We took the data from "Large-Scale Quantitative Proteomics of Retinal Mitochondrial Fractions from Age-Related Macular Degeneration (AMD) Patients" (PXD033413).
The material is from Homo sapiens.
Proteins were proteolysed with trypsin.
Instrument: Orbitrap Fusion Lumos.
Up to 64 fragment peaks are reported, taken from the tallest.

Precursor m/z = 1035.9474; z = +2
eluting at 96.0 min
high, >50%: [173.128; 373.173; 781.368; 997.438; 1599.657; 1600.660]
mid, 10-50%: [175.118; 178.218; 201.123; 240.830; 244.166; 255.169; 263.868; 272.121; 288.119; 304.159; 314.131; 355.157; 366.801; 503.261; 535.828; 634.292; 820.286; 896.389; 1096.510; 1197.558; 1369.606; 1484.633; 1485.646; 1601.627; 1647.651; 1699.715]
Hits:
1. SLGDVDDGDTVTDFMAQER | 0.99
Molecular formula: C84H131N23O36S | Error: -2.2 ppm | Intensity explained: 75% | Bonds covered: 14 of 18 | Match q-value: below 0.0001 | Precursor neutral mass: 2069.880 Da
Fragment matches: 175.118 -> y1, 304.159 -> y2, 503.261 -> y4, 634.292 -> y5, 781.368 -> y6, 896.389 -> y7, 997.438 -> y8, 1096.510 -> y9, 1197.558 -> y10, 1369.606 -> y12, 1484.633 -> y13, 1599.657 -> y14, 201.123 -> b2, 373.173 -> b4, 355.157 -> b4-H2O, 173.128 -> a2, 272.121 -> internal GDV, 1485.646 -> y13 isotope, 1600.660 -> y14 isotope